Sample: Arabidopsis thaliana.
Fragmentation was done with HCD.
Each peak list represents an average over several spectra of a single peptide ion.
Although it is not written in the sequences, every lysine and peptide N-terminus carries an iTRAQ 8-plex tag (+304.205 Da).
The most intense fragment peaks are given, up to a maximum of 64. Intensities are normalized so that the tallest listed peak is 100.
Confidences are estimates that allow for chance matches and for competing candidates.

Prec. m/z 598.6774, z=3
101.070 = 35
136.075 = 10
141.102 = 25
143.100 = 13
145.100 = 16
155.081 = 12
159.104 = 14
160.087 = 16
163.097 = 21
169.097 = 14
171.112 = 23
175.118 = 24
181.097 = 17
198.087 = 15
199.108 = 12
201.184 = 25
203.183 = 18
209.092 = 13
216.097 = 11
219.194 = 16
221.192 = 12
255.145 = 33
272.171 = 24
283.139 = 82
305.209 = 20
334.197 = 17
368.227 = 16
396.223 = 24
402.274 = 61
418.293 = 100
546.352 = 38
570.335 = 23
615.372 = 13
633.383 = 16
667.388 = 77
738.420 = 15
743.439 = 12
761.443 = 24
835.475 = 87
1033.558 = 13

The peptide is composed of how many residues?
The peptide has 14 residues.

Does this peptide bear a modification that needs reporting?
No, none.

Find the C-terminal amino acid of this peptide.
Arginine, symbol R.

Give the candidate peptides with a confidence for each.
LQSQPTPAPGQLPR - 99%

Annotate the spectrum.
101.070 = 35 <Q immonium>
136.075 = 10 <n/a>
141.102 = 25 <PA-CO internal>
143.100 = 13 <n/a>
145.100 = 16 <n/a>
155.081 = 12 <PG internal>
159.104 = 14 <n/a>
160.087 = 16 <n/a>
163.097 = 21 <n/a>
169.097 = 14 <PA internal>
171.112 = 23 <PT-CO internal>
175.118 = 24 <y1>
181.097 = 17 <PT-H2O internal>
198.087 = 15 <QS-H2O internal>
199.108 = 12 <PT internal>
201.184 = 25 <n/a>
203.183 = 18 <n/a>
209.092 = 13 <n/a>
216.097 = 11 <QS internal>
219.194 = 16 <n/a>
221.192 = 12 <n/a>
255.145 = 33 <y2-NH3>
272.171 = 24 <y2>
283.139 = 82 <PGQ internal>
305.209 = 20 <intact tag>
334.197 = 17 <y6++>
368.227 = 16 <y3-NH3>
396.223 = 24 <PGQL internal>
402.274 = 61 <n/a>
418.293 = 100 <b1>
546.352 = 38 <b2>
570.335 = 23 <y5>
615.372 = 13 <b3-H2O>
633.383 = 16 <b3>
667.388 = 77 <y6>
738.420 = 15 <y7>
743.439 = 12 <b4-H2O>
761.443 = 24 <b4>
835.475 = 87 <y8>
1033.558 = 13 <y10>

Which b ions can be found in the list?
b1, b2, b3 and b4.

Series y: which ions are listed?
y1, y2, y5, y6, y7, y8 and y10.

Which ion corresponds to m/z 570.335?
m/z 570.335: y5, the last 5 residues (GQLPR), charge 1+.